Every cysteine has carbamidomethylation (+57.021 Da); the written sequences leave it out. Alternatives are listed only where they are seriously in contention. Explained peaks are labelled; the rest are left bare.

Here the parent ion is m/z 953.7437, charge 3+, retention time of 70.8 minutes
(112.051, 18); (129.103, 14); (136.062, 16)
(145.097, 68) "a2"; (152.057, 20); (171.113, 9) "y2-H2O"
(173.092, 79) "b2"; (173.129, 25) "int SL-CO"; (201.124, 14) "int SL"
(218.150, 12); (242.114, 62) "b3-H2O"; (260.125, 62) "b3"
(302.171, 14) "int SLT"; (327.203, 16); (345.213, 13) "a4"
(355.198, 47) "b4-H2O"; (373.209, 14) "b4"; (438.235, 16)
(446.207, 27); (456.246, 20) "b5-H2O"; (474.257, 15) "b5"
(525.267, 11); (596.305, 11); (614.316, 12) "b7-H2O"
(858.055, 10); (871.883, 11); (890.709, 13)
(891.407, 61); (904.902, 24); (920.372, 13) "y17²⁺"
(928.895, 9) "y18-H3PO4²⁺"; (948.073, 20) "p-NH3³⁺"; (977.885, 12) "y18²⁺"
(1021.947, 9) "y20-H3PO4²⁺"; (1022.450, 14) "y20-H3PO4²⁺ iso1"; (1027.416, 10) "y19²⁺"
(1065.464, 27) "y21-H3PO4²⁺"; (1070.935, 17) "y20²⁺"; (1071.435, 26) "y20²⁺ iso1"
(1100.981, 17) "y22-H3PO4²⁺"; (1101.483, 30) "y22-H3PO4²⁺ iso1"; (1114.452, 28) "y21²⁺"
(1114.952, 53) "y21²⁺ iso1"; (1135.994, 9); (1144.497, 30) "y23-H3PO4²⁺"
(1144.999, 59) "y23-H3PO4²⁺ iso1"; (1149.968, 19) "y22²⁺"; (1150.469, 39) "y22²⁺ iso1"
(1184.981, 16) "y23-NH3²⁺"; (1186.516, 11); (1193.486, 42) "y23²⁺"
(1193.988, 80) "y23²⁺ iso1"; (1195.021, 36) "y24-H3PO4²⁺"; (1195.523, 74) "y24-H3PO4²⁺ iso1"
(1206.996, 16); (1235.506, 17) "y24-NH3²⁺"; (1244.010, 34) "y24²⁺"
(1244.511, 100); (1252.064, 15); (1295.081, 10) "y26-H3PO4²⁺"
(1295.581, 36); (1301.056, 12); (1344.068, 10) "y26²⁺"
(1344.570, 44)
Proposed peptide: TASLTSASSVDGSRPQACTHS[+79.9663]ESSEGLG
Probability: 25%
Lower-ranked matches: TASLTSASSVDGSRPQACTHSES[+79.9663]SEGLG [20%]; TASLTSASSVDGSRPQACT[+79.9663]HSESSEGLG [20%]; TASLTSASSVDGSRPQACTHSESS[+79.9663]EGLG [15%]; something else [20%]
Positional isomers that this scan does not fully resolve.
Neutral mass: 2858.209 Da

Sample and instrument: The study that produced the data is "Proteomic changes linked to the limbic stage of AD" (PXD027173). The analysed material came from Homo sapiens. The sample: material: brain tissue, entorhinal cortex; clinical group: Alzheimer's disease (Braak stage III-IV); extract: Fe(III)-IMAC phosphopeptide enrichment. Protease: trypsin. Setup: Q Exactive HF, HCD.